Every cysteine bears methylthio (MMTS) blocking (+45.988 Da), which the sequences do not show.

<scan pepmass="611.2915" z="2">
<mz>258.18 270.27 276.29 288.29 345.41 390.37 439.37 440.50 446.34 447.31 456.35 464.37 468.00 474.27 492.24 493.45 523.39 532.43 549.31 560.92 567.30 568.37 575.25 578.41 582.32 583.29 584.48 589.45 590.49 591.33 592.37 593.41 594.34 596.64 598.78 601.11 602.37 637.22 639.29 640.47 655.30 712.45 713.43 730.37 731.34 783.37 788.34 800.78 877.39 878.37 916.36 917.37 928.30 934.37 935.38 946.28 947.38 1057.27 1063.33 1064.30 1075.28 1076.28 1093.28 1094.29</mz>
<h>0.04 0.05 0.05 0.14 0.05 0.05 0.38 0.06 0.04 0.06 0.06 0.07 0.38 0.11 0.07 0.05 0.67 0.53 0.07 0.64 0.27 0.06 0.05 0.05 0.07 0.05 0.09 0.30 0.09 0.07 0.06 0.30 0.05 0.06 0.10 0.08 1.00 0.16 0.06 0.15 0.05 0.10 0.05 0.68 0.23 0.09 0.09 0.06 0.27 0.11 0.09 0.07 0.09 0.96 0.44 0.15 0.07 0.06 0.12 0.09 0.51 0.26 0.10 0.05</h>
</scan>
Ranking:
#1 TGEGFYKYEK, very strong, 99%
Modified residues: none
Monoisotopic mass: 1220.5714 Da
Error: -2.4 ppm
From protein: 3-hydroxyacyl-CoA dehydrogenase (BEMITA_LOCUS1537, A0A9P0C818)
Location: 296-305
Protein's organism: Bemisia tabaci
Measured neutral mass: 1220.568 Da
Order taken from the database: none
Assigned peaks: y2-H2O at 258.18 | y2 at 276.29 | b3 at 288.29 | y6²⁺ or y3 at 439.37 | y7²⁺ at 468.00 | b5 at 492.24 | y8²⁺ at 532.43 | y4-H2O at 549.31 | y9²⁺ at 560.92 | y4 at 567.30 | y4 isotope at 568.37 | precursor-H2O²⁺ at 602.37 | b6-H2O at 637.22 | b6 at 655.30 | y5 at 730.37 | y5 isotope at 731.34 | b7 at 783.37 | y6 at 877.39 | y6 isotope at 878.37 | y7-H2O at 916.36 | b8-H2O at 928.30 | y7 at 934.37 | y7 isotope at 935.38 | b8 at 946.28 | b8 isotope at 947.38 | b9-H2O at 1057.27 | y8 at 1063.33 | y8 isotope at 1064.30 | b9 at 1075.28 | b9 isotope at 1076.28

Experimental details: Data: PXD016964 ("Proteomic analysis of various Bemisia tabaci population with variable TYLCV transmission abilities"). The sample derives from Bemisia tabaci. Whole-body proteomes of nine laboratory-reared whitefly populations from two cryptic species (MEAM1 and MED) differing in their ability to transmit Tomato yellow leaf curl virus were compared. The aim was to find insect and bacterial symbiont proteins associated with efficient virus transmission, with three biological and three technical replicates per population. Protease used: trypsin. Tandem mass spectra were obtained on LTQ Orbitrap Velos. Fragment tolerance: 0.5 m/z.